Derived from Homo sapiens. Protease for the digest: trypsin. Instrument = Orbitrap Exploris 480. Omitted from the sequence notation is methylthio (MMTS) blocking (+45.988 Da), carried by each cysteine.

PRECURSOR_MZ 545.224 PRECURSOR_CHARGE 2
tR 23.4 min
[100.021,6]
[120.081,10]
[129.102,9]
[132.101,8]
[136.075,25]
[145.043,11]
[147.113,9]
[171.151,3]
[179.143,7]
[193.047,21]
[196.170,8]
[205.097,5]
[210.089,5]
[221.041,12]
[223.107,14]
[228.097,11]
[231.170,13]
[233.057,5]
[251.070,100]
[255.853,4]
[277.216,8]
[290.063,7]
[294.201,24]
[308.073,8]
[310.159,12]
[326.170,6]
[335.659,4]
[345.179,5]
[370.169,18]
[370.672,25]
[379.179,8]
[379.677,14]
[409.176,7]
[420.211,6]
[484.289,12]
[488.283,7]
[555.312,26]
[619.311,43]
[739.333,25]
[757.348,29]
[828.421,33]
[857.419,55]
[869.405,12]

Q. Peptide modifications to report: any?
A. Yes, the peptide is modified: oxidation on M8.

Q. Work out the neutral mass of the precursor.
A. 1088.433 Da, i.e. (m/z − 1.00728) × 2.

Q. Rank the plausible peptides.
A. ACSYPLDM(+15.99)K
Match probability: 99%

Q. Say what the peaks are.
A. 129.102: y1-H2O, 136.075: imm. Y, 147.113: y1, 193.047: a2, 221.041: b2, 290.063: b3-H2O, 308.073: b3, 310.159: y5²⁺, 326.170: internal-PLD, 345.179: y3-CH4SO, 409.176: y3, 555.312: y5-CH4SO, 619.311: y5, 869.405: y7

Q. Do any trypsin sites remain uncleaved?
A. Missed sites: 0.

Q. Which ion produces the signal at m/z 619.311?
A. You are looking at y5 at m/z 619.311, which corresponds to the last 5 residues (PLDMK), charge 1+.

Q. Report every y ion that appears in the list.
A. y1, y3, y5 and y7.